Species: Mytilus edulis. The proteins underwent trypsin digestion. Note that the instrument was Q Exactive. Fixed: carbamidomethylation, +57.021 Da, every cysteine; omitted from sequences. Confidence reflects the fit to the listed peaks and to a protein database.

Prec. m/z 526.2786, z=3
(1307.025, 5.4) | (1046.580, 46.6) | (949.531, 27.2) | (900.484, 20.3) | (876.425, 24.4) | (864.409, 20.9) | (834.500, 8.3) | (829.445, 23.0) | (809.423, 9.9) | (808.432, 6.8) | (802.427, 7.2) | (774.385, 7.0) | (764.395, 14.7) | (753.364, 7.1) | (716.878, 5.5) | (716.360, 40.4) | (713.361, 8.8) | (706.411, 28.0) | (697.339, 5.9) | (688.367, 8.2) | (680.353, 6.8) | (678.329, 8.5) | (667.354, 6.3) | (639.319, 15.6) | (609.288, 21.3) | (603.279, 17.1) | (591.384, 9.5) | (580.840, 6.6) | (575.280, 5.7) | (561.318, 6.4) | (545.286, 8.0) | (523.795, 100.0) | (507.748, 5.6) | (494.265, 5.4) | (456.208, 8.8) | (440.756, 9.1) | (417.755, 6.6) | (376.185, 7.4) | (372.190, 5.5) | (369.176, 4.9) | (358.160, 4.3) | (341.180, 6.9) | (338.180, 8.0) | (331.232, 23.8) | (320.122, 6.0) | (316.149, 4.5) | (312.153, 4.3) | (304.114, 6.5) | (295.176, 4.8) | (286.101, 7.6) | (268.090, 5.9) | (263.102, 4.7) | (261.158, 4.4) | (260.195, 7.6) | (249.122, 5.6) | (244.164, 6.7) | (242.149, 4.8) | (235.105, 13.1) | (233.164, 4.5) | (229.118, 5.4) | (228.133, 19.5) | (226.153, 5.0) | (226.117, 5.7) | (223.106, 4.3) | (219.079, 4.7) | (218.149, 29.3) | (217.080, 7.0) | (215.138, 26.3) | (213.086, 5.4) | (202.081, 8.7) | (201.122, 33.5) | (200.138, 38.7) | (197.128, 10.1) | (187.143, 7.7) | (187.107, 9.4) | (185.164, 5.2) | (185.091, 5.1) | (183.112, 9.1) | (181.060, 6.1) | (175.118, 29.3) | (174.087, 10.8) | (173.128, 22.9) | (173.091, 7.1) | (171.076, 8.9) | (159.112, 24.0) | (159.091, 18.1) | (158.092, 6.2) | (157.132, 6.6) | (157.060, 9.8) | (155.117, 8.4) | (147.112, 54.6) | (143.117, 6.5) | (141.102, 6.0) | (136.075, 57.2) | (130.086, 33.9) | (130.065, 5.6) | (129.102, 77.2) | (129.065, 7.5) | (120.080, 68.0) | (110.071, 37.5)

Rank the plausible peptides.
NSTDIPDKDFILAK
Confidence: secure, 99%

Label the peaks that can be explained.
120.080 = F immonium, 129.102 = y(1)-H2O, 130.086 = y(1)-NH3, 147.112 = y(1), 174.087 = a(2), 200.138 = y(2)-H2O, 201.122 = y(2)-NH3, 202.081 = b(2), 218.149 = y(2), 286.101 = b(3)-NH3, 304.114 = int(STD), 331.232 = y(3), 341.180 = int(PDK), 376.185 = int(DFI), 417.755 = y(7)^2+, 456.208 = int(PDKD), 523.795 = y(9)^2+, 591.384 = y(5), 688.367 = y(12)^2+, 706.411 = y(6), 716.360 = int(PDKDFI), 834.500 = y(7), 949.531 = y(8), 1046.580 = y(9)

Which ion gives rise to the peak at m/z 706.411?
The ion y(6) gives the peak at m/z 706.411; it corresponds to the last 6 residues (DFILAK), charge 1+.

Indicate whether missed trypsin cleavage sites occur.
1, namely after K8.

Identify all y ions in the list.
y1, y2, y3, y5, y6, y7, y8, y9 and y12.

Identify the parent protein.
3-hydroxyisobutyryl-CoA hydrolase, mitochondrial (MEDL_38904, A0A8S3SXG5), residues 269 to 282.